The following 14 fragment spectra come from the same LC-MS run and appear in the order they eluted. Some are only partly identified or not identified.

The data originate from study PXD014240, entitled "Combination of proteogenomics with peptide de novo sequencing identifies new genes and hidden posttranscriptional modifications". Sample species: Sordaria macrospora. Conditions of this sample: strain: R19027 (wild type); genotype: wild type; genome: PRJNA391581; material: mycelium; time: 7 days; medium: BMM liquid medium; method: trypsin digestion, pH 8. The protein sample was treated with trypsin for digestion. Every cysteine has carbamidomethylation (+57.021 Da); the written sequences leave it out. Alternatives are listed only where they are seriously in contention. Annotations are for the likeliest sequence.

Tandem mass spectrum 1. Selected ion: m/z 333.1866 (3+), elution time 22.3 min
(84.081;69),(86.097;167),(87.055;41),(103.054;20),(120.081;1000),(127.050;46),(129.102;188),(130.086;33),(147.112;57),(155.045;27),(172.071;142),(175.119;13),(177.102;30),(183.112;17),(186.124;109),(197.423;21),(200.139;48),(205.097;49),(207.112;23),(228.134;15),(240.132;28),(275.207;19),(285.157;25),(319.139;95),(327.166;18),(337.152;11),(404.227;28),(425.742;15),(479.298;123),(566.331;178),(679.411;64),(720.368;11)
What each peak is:
- y1 +K, 147.112
- y2 +K, 275.207
- y4 +FG, 479.298
- y5 +S, 566.331
- y6 +L, 679.411
- y8++ +GN, 425.742
- b2 +FG, 205.097
- b3 +N, 319.139
- y1-H2O, 129.102
- y1-NH3, 130.086
- a2, 177.102
- GN internal, 172.071
- GK internal, 186.124
- NL-CO internal, 200.139
- NL internal, 228.134
- GNL internal, 285.157
- K-NH3 immonium, 84.081
- L/I immonium, 86.097
- N immonium, 87.055
- F immonium, 120.081
Suggested sequence: FGNLSFGKK (confidence 0.99)
Calculated mass: 996.5393 Da
Precursor error: -1.3 ppm
From protein: PH domain-containing protein (SMACR_00211, A0A8S9A1B3)

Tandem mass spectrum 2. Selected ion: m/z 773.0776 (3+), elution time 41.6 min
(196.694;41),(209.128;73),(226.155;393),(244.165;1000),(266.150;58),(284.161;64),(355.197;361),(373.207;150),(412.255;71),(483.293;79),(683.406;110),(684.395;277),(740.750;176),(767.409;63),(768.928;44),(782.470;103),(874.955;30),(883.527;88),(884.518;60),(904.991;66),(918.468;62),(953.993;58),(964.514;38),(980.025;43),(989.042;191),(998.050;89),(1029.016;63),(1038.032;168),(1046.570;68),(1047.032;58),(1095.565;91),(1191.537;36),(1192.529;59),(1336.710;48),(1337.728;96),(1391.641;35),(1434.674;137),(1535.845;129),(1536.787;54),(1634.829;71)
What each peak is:
- y2 +PK, 244.165
- y3 +E, 373.207
- y6 +PTI, 684.395
- y13, 1434.674
- y15 +VT, 1634.829
- b2 +KP, 226.155
- b4 +SV, 412.255
- b5 +A, 483.293
- b7 +SI, 683.406
- b8 +V, 782.470
- b9 +T, 883.527
- y3-H2O, 355.197
- y13-H3PO4, 1336.710
- y15-H3PO4++, 768.928
- y20-NH3++, 1038.032
- b2-NH3, 209.128
- b16-H3PO4, 1535.845
- b20-NH3++, 1029.016
- p-NH3+++, 767.409
- PSV-H2O internal, 266.150
- PSV internal, 284.161
Suggested sequence: KPSVASIVTPASATRS(ph)PTIEPK (confidence 0.65); alternatively KPSVASIVTPAS(ph)ATRSPTIEPK (confidence 0.15); alternatively KPSVASIVTPASAT(ph)RSPTIEPK (confidence 0.05); alternatively other (confidence 0.15)
From protein: glycogenin glucosyltransferase (SMACR_06637, A0A8S8ZK61)

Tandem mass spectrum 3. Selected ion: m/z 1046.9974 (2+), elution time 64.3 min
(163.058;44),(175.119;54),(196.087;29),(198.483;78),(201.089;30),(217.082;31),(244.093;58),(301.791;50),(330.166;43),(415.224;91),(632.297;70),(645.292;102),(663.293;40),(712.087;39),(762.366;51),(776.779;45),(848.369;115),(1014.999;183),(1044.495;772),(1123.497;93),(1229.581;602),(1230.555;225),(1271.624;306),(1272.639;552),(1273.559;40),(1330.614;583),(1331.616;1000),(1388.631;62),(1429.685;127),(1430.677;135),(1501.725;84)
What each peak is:
- y1 +R, 175.119
- y5, 632.297
- y7 +SE, 848.369
- y9 +PV, 1044.495
- y11 +GQ, 1229.581
- y12 +T, 1330.614
- y13 +V, 1429.685
- b2 +TD, 217.082
- b3 +L, 330.166
- b6 +FDA, 663.293
- b7 +V, 762.366
- b6-H2O, 645.292
- y12 13C, 1331.616
- y13 13C, 1430.677
Suggested sequence: TDLFDAVTGQPVSEEEQAR via the M+1 peak (confidence 0.99)
Calculated mass: 2090.9756 Da
From protein: SURP motif domain-containing protein (SMACR_06804, A0A8S8ZI77)

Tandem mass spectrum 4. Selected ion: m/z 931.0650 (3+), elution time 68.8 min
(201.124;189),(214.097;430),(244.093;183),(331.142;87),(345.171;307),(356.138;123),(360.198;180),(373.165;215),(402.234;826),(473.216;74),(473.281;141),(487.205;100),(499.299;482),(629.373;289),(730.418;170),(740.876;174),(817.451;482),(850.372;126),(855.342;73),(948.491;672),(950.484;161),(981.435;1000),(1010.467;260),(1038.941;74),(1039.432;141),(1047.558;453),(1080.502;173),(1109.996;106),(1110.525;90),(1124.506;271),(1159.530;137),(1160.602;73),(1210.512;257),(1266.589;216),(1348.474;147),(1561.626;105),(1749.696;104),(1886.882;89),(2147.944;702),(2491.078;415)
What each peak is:
- y4, 402.234
- y9, 981.435
- y10 +V, 1080.502
- y11 +W, 1266.589
- y19++, 1038.941
- b2 +WW, 373.165
- b3 +N, 487.205
- a2, 345.171
Suggested sequence: WWNEVDPN(deam)SGDSHWVFESSEPGTK (confidence 0.85); alternatively other (confidence 0.15)
Calculated mass: 2790.1834 Da
Precursor error: -3.7 ppm
From protein: Golgi apparatus membrane protein TVP23 (SMACR_04285, A0A8S9A566)

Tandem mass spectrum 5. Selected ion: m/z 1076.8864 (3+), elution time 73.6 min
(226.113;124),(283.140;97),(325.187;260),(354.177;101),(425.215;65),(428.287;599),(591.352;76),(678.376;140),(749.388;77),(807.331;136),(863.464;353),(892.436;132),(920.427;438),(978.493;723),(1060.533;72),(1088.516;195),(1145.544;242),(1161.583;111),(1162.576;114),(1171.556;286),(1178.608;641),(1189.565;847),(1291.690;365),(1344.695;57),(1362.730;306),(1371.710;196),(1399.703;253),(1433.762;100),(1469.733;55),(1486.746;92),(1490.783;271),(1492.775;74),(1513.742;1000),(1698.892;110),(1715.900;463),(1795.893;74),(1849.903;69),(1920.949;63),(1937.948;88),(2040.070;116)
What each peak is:
- y4, 428.287
- y5 +Y, 591.352
- y6 +S, 678.376
- y8 +GQ, 863.464
- y9 +N(deam), 978.493
- y11 +TV, 1178.608
- y12 +L, 1291.690
- y13 +A, 1362.730
- y14 +A, 1433.762
- y15 +G, 1490.783
- y17 +PQ, 1715.900
- y20 +PIN, 2040.070
- b7, 920.427
- b9 +PA, 1088.516
- b10 +T, 1189.565
- b12 +PI, 1399.703
- b13 +N, 1513.742
- b16 +PQG, 1795.893
- b18 +AA, 1937.948
- y10-NH3, 1060.533
- y11-NH3, 1161.583
- b10-H2O, 1171.556
- b17-NH3, 1849.903
- a7, 892.436
- a12, 1371.710
- PQG internal, 283.140
- PIN internal, 325.187
- PQGA internal, 354.177
- PQGAA internal, 425.215
- y11-NH3 13C, 1162.576
Suggested sequence: WYADRDLPATPINPQGAALTVN(deam)GQSYPAIK (confidence 0.98)
Calculated mass: 3227.6251 Da
Precursor error: +3.8 ppm
From protein: CoA-binding domain-containing protein (SMACR_04741, A0A8S9A8U0)

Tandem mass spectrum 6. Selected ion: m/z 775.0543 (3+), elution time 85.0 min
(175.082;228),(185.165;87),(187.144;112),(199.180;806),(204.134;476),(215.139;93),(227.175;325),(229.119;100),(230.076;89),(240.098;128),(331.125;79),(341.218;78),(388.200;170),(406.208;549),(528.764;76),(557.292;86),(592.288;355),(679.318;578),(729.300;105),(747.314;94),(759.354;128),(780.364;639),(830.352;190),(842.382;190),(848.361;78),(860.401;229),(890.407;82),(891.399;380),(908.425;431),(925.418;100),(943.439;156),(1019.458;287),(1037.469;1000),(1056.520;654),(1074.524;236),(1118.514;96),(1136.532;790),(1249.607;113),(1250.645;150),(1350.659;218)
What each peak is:
- y2 +GK, 204.134
- y3 +W(ox), 406.208
- y4 +W, 592.288
- y5 +S, 679.318
- y6 +T, 780.364
- y7 +Q, 908.425
- y8 +E, 1037.469
- y9 +V, 1136.532
- y10 +L, 1249.607
- y11 +T, 1350.659
- b2 +LI, 227.175
- b3 +N, 341.218
- b5 +DT, 557.292
- b7 +SD, 759.354
- b8 +T, 860.401
- b10 +LT, 1074.524
- y3-H2O, 388.200
- y7-H2O, 890.407
- y7-NH3, 891.399
- y8-H2O, 1019.458
- y9-H2O, 1118.514
- b8-H2O, 842.382
- b10-H2O, 1056.520
- a2, 199.180
- TL-CO internal, 187.144
- TL internal, 215.139
- VE internal, 229.119
- ND internal, 230.076
- NDT internal, 331.125
Suggested sequence: LINDTSDTLTLVEQTSWW(ox)GK (confidence 0.75); alternatively other (confidence 0.25)

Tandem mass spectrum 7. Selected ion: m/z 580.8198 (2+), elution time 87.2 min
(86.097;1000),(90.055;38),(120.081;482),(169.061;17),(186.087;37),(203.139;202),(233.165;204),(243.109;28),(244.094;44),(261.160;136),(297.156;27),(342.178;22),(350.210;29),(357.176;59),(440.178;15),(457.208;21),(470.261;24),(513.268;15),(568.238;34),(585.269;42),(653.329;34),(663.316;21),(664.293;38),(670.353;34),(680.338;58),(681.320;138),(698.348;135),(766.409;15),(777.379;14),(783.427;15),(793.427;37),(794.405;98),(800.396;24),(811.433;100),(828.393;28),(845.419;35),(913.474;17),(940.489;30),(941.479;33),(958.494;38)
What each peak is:
- y1 +A, 90.055
- y2 +I, 203.139
- y3 +F, 350.210
- b2 +AN, 186.087
- b3 +G, 243.109
- b4 +V, 342.178
- b5 +D, 457.208
- b6 +Q, 585.269
- b7 +I, 698.348
- b8 +I, 811.433
- b9 +F, 958.494
- b2-NH3, 169.061
- b5-NH3, 440.178
- b6-NH3, 568.238
- b7-H2O, 680.338
- b7-NH3, 681.320
- b8-H2O, 793.427
- b8-NH3, 794.405
- b9-H2O, 940.489
- b9-NH3, 941.479
- a7, 670.353
- IF-CO internal, 233.165
- DQ internal, 244.094
- IF internal, 261.160
- DQI internal, 357.176
- DQII internal, 470.261
- L/I immonium, 86.097
- F immonium, 120.081
Suggested sequence: ANGVDQIIFIA (confidence 0.99)
Calculated mass: 1159.6237 Da
Precursor error: +1.1 ppm
From protein: Thioredoxin peroxidase (SMACR_02880, A0A8S8ZX63)

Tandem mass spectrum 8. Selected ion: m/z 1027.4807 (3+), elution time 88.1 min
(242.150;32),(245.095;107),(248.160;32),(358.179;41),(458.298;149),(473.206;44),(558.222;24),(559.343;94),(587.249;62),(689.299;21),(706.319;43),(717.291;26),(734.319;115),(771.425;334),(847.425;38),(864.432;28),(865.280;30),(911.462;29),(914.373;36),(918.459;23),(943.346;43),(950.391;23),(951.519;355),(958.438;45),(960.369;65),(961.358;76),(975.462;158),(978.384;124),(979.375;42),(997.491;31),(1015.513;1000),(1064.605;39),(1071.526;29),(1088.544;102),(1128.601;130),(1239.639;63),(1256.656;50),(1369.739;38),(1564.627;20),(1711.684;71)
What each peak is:
- y2 +TK, 248.160
- y4 +PL, 458.298
- y5 +T, 559.343
- y7 +PD, 771.425
- y8 +M(ox), 918.459
- y9 +P, 1015.513
- y10 +I, 1128.601
- y11 +Q, 1256.656
- y12 +L, 1369.739
- b15, 1564.627
- b16 +F, 1711.684
- y9-CH4SO, 951.519
- y10-CH4SO, 1064.605
- y11-NH3, 1239.639
- y15-H2O++, 864.432
- LQ internal, 242.150
- PM(ox) internal, 245.095
- IPM(ox) internal, 358.179
- PM(ox)PDT internal, 558.222
Suggested sequence: GESGANDSM(diox)IPLMDNFLQIPM(ox)PDTPLTK (confidence 0.25); alternatively GESGANDSMIPLM(diox)DNFLQIPM(ox)PDTPLTK (confidence 0.10); alternatively other (confidence 0.65)

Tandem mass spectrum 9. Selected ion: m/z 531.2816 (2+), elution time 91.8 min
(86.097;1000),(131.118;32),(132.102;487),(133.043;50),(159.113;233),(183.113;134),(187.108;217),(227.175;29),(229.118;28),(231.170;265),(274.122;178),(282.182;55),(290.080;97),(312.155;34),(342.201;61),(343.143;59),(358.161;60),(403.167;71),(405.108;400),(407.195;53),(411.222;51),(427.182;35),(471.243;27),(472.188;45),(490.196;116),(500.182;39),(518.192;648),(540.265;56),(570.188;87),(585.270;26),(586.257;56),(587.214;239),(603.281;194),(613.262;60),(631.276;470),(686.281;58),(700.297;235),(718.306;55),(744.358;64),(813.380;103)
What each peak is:
- y1 +L, 132.102
- y2 +V, 231.170
- b2 +IC, 274.122
- b3 +E, 403.167
- b4 +D, 518.192
- b5 +I, 631.276
- b6 +L, 744.358
- b4-H2O, 500.182
- b5-H2O, 613.262
- b7-H2O, 813.380
- a4, 490.196
- a5, 603.281
- SV-CO internal, 159.113
- SV internal, 187.108
- IL internal, 227.175
- DI internal, 229.118
- CE internal, 290.080
- DIL internal, 342.201
- EDI internal, 358.161
- CED internal, 405.108
- EDIL internal, 471.243
- L/I immonium, 86.097
- C(cam) immonium, 133.043
Suggested sequence: ICEDILSVL (confidence 0.99)
Calculated mass: 1060.5474 Da
Precursor error: +1.1 ppm
From protein: 14-3-3 domain-containing protein (SMACR_00625, A0A8S8ZRF9)

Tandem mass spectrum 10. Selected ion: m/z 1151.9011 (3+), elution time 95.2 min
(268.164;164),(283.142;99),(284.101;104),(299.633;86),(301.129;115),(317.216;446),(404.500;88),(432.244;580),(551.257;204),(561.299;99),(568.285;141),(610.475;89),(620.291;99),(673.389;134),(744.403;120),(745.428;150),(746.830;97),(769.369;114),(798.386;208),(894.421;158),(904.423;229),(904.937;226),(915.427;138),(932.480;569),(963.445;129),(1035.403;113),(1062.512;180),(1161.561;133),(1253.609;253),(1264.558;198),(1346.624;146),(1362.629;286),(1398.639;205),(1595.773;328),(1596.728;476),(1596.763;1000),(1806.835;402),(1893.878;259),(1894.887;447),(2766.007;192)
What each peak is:
- y3 +GIK, 317.216
- y4 +N(deam), 432.244
- y6 +LQ, 673.389
- y9 +GMA, 932.480
- y12 +TGY, 1253.609
- y16, 1595.773
- y16++, 798.386
- y18 +PN, 1806.835
- y19 +S, 1893.878
- b2 +WN, 301.129
- b5 +PAV, 568.285
- b8 +FAE, 915.427
- b12, 1362.629
- b2-NH3, 284.101
- b5-NH3, 551.257
- b7-NH3, 769.369
- PAV internal, 268.164
- y19 13C, 1894.887
Suggested sequence: WNPAVFAEQGYVVVSPNPTGSTGYGMALQN(deam)GIK (confidence 0.90)
Calculated mass: 3452.6711 Da
Precursor error: +3.0 ppm
From protein: Dipeptidyl-peptidase V (SMACR_04565, A0A8S9A5Q7)

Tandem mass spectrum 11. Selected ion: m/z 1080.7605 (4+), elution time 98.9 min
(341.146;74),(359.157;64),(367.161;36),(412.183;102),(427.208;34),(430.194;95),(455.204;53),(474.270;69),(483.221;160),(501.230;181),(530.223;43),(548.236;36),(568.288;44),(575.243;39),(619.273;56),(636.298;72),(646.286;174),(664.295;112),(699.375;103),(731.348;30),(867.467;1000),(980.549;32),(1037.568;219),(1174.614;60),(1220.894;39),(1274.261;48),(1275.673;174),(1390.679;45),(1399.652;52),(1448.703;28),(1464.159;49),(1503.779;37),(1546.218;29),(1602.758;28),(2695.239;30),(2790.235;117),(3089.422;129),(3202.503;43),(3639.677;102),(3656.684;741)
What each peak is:
- y4, 474.270
- y6 +PQ, 699.375
- y8 +PA, 867.467
- y9 +I, 980.549
- y10 +G, 1037.568
- y11 +H, 1174.614
- y12 +T, 1275.673
- y14 +LD, 1503.779
- y26, 3089.422
- y27 +L, 3202.503
- y31, 3656.684
- b4, 359.157
- b5 +A, 430.194
- b6 +A, 501.230
- b7 +Y, 664.295
- y24-NH3++, 1390.679
- y31-NH3, 3639.677
- b4-H2O, 341.146
- b5-H2O, 412.183
- b6-H2O, 483.221
- b7-H2O, 646.286
- a7, 636.298
- PGNW internal, 455.204
- W(diox)LDT internal, 548.236
- PGNWL internal, 568.288
- PGNWLY internal, 731.348
Suggested sequence: AGETAAYPGNWLYETWSESDLKEW(diox)LDTHGIPAPQPTTR (confidence 0.15); alternatively AGETAAYPGNWLYETW(diox)SESDLKEWLDTHGIPAPQPTTR (confidence 0.15); alternatively AGETAAYPGNW(diox)LYETWSESDLKEWLDTHGIPAPQPTTR (confidence 0.10); alternatively other (confidence 0.60)

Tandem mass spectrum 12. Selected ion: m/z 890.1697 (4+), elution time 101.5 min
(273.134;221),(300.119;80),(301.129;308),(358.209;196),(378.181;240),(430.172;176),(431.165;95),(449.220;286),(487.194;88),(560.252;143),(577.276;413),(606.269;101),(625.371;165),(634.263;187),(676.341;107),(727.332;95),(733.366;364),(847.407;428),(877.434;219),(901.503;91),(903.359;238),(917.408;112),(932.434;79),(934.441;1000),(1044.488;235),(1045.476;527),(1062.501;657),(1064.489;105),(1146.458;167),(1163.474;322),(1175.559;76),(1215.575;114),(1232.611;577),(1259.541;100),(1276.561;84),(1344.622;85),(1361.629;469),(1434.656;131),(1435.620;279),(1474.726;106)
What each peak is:
- y3 +CAK, 378.181
- y4 +A, 449.220
- y5 +Q, 577.276
- y6 +V, 676.341
- y7 +G, 733.366
- y8 +N, 847.407
- y9 +S, 934.441
- y10 +Q, 1062.501
- y12 +GI, 1232.611
- y13 +E, 1361.629
- y14 +I, 1474.726
- b2 +NW, 301.129
- b3 +E, 430.172
- b4 +G, 487.194
- b5 +F, 634.263
- b8 +GPD, 903.359
- b10 +PY, 1163.474
- b11 +L, 1276.561
- y5-NH3, 560.252
- y9-NH3, 917.408
- y10-H2O, 1044.488
- y10-NH3, 1045.476
- y12-NH3, 1215.575
- y13-NH3, 1344.622
- b10-NH3, 1146.458
- b11-NH3, 1259.541
- a2, 273.134
- a5, 606.269
Suggested sequence: NWEGFGPDPYLTGIAM(ox)SETIEGIQSNGVQACAK via the M+1 peak (confidence 0.99)
Calculated mass: 3555.6286 Da
From protein: Beta-glucosidase cel3A (SMACR_05638, A0A8S8ZIP8)

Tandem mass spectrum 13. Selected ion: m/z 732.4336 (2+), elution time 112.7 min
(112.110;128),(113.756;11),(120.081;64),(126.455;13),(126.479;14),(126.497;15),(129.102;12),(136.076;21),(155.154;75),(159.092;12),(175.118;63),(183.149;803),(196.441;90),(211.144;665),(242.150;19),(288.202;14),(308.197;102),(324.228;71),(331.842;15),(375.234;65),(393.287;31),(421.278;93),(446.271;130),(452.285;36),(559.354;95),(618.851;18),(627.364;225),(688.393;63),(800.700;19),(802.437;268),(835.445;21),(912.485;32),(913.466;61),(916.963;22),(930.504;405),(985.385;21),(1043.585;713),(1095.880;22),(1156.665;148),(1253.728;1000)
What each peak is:
- y1 +R, 175.118
- y2 +L, 288.202
- y3 +S, 375.234
- y4 +A, 446.271
- y5 +L, 559.354
- y6 +E, 688.393
- y7 +N, 802.437
- y8 +Q, 930.504
- y9 +L, 1043.585
- y10 +I, 1156.665
- y11 +P, 1253.728
- y11++, 627.364
- b2 +(+26)-IA, 211.144
- b3 +P, 308.197
- b4 +I, 421.278
- y8-H2O, 912.485
- y8-NH3, 913.466
- y11-NH3++, 618.851
- a2, 183.149
- a4, 393.287
- LQ internal, 242.150
- PIL internal, 324.228
- PILQ internal, 452.285
Suggested sequence: (+26)-IAPILQNELASLR (confidence 0.80); alternatively other (confidence 0.20)

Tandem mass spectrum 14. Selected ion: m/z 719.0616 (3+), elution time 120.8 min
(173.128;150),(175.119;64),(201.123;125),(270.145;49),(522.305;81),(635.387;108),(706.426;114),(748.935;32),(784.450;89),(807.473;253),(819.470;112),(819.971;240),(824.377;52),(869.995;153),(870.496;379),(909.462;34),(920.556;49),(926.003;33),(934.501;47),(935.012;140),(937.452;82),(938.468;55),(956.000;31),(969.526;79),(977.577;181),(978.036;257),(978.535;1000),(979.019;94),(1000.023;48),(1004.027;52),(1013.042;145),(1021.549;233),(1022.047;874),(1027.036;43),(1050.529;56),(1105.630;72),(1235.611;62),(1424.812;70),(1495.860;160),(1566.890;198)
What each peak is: none
Suggested sequence: unidentified